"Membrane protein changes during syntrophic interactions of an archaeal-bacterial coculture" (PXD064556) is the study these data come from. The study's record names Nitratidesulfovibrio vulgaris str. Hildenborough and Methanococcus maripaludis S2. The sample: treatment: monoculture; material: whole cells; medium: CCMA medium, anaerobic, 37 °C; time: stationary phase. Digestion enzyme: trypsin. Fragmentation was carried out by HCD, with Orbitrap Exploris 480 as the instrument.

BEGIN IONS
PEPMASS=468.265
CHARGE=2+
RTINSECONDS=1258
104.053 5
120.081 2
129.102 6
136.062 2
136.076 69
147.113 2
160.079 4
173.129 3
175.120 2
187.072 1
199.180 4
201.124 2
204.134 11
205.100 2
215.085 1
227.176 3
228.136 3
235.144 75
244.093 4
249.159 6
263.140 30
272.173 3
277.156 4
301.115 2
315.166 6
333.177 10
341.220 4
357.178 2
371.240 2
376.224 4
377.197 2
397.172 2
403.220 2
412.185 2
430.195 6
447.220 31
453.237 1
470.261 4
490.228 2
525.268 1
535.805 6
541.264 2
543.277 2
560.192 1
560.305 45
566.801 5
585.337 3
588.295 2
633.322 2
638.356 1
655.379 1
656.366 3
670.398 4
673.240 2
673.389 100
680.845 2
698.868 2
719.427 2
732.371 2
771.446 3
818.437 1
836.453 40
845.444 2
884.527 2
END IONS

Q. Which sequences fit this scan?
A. VYLLNEGK
Match probability: 99%
Competing matches: nothing close

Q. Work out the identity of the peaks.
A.
  129.102 y1-H2O
  136.076 imm Y
  147.113 y1
  187.072 internal-EG
  199.180 internal-LL-CO
  204.134 y2
  227.176 internal-LL
  228.136 internal-LN
  235.144 a2
  244.093 internal-NE
  249.159 internal-YL-CO
  263.140 b2
  277.156 internal-YL
  301.115 internal-NEG
  315.166 y3-H2O
  333.177 y3
  341.220 internal-LLN
  357.178 internal-LNE
  376.224 b3
  430.195 y4-NH3
  447.220 y4
  470.261 internal-LLNE
  543.277 y5-NH3
  560.305 y5
  585.337 b5-H2O
  655.379 y6-H2O
  656.366 y6-NH3
  673.389 y6
  818.437 y7-H2O
  836.453 y7
Probable co-eluting peptide: MTVGELTGNKVPR [z=3] - y1 175.120, y2 272.173, y3 371.240, y6 670.398, y7 771.446, y8 884.527